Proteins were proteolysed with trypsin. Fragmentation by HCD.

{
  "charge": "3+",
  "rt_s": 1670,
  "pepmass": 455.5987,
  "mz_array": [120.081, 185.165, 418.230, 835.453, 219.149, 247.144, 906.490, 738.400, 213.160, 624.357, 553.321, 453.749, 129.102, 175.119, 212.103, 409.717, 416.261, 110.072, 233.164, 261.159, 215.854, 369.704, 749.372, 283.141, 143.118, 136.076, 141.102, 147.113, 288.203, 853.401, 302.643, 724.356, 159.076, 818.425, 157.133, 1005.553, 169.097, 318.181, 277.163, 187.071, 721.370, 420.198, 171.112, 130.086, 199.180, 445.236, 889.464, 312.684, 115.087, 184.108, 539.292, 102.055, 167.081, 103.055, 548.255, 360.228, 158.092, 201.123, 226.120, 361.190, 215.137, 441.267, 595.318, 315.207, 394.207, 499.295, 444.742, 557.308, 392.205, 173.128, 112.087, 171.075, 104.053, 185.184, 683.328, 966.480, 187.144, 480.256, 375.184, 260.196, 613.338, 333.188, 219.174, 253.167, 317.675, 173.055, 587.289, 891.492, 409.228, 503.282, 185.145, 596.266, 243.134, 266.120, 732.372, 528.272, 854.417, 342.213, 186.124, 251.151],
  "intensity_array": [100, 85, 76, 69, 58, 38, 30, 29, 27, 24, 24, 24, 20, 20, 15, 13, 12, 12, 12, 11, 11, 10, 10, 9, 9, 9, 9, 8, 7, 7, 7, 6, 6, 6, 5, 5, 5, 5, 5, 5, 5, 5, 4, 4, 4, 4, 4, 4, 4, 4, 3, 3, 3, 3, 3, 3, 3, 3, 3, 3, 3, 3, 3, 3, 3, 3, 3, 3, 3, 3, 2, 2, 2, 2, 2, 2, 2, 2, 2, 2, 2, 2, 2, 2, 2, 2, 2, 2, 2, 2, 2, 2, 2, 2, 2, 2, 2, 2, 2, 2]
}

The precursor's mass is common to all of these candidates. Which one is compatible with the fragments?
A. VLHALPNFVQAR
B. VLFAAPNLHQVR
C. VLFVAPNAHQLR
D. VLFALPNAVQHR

Option: C; peptide: VLFVAPNAHQLR.

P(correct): 99%
Labelled peaks: {"110.072": "immonium H", "112.087": "immonium R-NH3", "120.081": "immonium F", "141.102": "internal AP-CO", "143.118": "internal VA-CO", "158.092": "y(1)-NH3", "169.097": "internal AP", "171.112": "internal VA", "175.119": "y(1)", "184.108": "internal PN-CO", "185.165": "a(2)", "212.103": "internal PN", "213.160": "b(2)", "219.149": "internal FV-CO", "233.164": "internal LF-CO", "247.144": "internal FV", "261.159": "internal LF", "277.163": "y(4)^2", "283.141": "internal APN", "288.203": "y(2)", "312.684": "y(5)^2", "318.181": "internal FVA", "360.228": "b(3)", "361.190": "y(6)-NH3^2", "369.704": "y(6)^2", "409.717": "y(7)-NH3^2", "416.261": "y(3)", "418.230": "y(7)^2", "420.198": "internal PNAH", "445.236": "y(8)-NH3^2", "453.749": "y(8)^2", "503.282": "y(9)^2", "539.292": "b(10)^2", "548.255": "internal PNAHQ", "553.321": "y(4)", "624.357": "y(5)", "721.370": "y(6)-NH3", "738.400": "y(6)", "818.425": "y(7)-NH3", "835.453": "y(7)", "889.464": "y(8)-NH3", "906.490": "y(8)", "1005.553": "y(9)"}